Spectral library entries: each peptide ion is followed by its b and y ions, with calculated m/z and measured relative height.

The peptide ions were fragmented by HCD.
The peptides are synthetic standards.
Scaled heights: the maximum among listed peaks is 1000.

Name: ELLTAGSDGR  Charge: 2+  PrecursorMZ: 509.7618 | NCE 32
```
[175.119, 30] <y1+>
[232.140, 370] <y2+>
[243.134, 480] <b2+>
[332.156, 30] <y7++>
[347.167, 40] <y3+>
[356.218, 40] <b3+>
[434.199, 70] <y4+>
[457.266, 20] <b4+>
[491.221, 680] <y5+>
[562.258, 750] <y6+>
[663.306, 1000] <y7+>
[776.390, 500] <y8+>
```

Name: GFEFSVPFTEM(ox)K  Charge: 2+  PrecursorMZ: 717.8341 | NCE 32
```
[147.113, 20] <y1+>
[205.097, 490] <b2+>
[294.148, 140] <y2+>
[334.140, 220] <b3+>
[384.683, 40] <y6++>
[423.191, 50] <y3+>
[481.208, 20] <b4+>
[524.238, 130] <y4+>
[568.240, 30] <b5+>
[667.309, 10] <b6+>
[671.307, 50] <y5+>
[768.360, 1000] <y6+>
[867.428, 100] <y7+>
[954.460, 150] <y8+>
[1101.529, 100] <y9+>
[1230.571, 30] <y10+>
```

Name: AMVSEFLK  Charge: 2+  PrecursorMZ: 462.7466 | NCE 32
```
[147.113, 90] <y1+>
[203.085, 410] <b2+>
[260.197, 160] <y2+>
[302.153, 10] <b3+>
[361.708, 10] <y6++>
[407.265, 180] <y3+>
[536.308, 90] <y4+>
[623.340, 620] <y5+>
[722.408, 1000] <y6+>
[853.449, 90] <y7+>
```

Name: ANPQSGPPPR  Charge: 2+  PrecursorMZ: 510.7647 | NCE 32
```
[175.119, 100] <y1+>
[186.087, 170] <b2+>
[272.172, 60] <y2+>
[369.224, 70] <y3+>
[369.698, 40] <y7++>
[418.225, 1000] <y8++>
[466.277, 240] <y4+>
[523.299, 290] <y5+>
[610.331, 990] <y6+>
[738.389, 320] <y7+>
[835.442, 830] <y8+>
```

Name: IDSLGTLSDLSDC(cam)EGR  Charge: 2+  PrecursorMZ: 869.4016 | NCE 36
```
[175.119, 100] <y1+>
[229.118, 520] <b2+>
[232.140, 230] <y2+>
[316.150, 530] <b3+>
[361.183, 60] <y3+>
[429.234, 30] <b4+>
[521.214, 640] <y4+>
[587.304, 40] <b6+>
[636.241, 130] <y5+>
[723.273, 360] <y6+>
[836.357, 730] <y7+>
[951.384, 350] <y8+>
[1038.416, 1000] <y9+>
[1151.500, 430] <y10+>
[1252.547, 220] <y11+>
[1309.569, 560] <y12+>
[1422.653, 50] <y13+>
[1509.685, 30] <y14+>
[1624.712, 10] <y15+>
```

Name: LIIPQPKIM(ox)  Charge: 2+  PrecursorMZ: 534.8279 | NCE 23
```
[227.175, 610] <b2+>
[340.259, 200] <b3+>
[365.202, 710] <y6++>
[421.744, 350] <y7++>
[504.285, 120] <y4+>
[632.344, 20] <y5+>
[729.396, 1000] <y6+>
[842.480, 120] <y7+>
```